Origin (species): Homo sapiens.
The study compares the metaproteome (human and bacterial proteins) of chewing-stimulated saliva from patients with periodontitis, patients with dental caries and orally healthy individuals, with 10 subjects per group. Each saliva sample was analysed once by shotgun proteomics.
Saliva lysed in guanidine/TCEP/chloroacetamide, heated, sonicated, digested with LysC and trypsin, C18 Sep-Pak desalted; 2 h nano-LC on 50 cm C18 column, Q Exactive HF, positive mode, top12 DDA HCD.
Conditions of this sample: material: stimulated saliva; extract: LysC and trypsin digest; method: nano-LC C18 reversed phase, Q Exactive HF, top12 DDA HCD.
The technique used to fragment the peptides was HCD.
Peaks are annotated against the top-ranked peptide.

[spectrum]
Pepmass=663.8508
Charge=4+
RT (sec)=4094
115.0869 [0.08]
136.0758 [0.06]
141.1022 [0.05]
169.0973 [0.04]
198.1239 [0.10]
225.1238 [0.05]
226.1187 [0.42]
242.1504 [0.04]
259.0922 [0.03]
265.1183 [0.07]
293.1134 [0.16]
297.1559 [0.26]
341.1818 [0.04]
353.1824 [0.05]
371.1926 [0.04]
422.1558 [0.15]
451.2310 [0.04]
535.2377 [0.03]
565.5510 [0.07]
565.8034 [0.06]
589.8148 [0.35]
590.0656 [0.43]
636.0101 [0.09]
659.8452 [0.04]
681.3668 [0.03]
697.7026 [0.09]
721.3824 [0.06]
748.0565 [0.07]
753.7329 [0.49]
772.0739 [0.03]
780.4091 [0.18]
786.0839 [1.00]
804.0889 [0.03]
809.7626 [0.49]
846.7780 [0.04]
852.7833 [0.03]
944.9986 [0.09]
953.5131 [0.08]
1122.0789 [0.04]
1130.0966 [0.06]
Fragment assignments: 341.1818 y(3) +PPQ, 681.3668 y(6) +PSR, 953.5131 y(18)²⁺, 636.0101 y(18)³⁺, 697.7026 y(20)³⁺ +GQ, 721.3824 y(21)³⁺ +A, 1130.0966 y(22)²⁺ +P, 753.7329 y(22)³⁺, 786.0839 y(23)³⁺ +P, 589.8148 y(23)⁴⁺, 809.7626 y(24)³⁺ +A, 226.1187 b(2) +PQ, 297.1559 b(3) +A, 944.9986 y(18)-NH3²⁺, 198.1239 a(2), 141.1022 int AP-CO, 169.0973 int AP, 451.2310 int PPAGQ, 590.0656 y(23)⁴⁺ iso1
Ranking: {"PQAPPAGQPQGPPRPPQGGRPSRPPQ": 0.90}
Formula: C115H182N40O33; Theoretical neutral mass: 2651.3793 Da; Matched intensity: 76%; Cleavages seen: 8 of 25; Measured neutral mass: 2651.374 Da; Order not fixed by the main ion series: P1-Q2, G7-Q8, P9-R20, P21-R23, P24-Q26